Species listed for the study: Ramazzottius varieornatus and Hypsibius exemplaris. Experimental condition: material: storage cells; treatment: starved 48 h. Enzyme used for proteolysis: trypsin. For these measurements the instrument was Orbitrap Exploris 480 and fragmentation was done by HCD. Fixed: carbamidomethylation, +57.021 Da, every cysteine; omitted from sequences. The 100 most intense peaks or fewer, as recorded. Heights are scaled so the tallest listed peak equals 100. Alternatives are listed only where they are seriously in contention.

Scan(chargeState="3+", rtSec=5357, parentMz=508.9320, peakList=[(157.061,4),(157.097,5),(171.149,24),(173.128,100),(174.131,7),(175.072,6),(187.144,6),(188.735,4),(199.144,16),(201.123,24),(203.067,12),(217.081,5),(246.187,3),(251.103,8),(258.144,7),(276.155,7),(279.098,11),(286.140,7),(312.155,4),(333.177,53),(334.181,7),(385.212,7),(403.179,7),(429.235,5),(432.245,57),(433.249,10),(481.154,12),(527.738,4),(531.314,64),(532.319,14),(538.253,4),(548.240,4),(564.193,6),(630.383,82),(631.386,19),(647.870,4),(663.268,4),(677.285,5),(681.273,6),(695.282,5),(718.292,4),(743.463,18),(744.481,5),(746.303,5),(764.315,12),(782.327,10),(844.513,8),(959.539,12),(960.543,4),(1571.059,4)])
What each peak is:
276.155  y2
333.177  y3
432.245  y4
531.314  y5
630.383  y6
743.463  y7
844.513  y8
959.539  y9
201.123  b2
403.179  b4
681.273  b6
782.327  b7
258.144  y2-H2O
548.240  b5-H2O
663.268  b6-H2O
764.315  b7-H2O
173.128  a2
157.097  int VG
171.149  int VV-CO
175.072  int SD-CO
199.144  int VV
203.067  int SD
217.081  int DT
251.103  int DY-CO
279.098  int DY
286.140  int VGE
429.235  int DTLV
481.154  int SDYD
174.131  a2 13C
334.181  y3 13C
433.249  y4 13C
532.319  y5 13C
631.386  y6 13C
960.543  y9 13C
Rank 1: SLSDYDTLVVVGEK - almost certain, 99%
Modifications: none; Calculated mass: 1523.7719 Da; Precursor error: +1.5 ppm; Explained intensity: 90%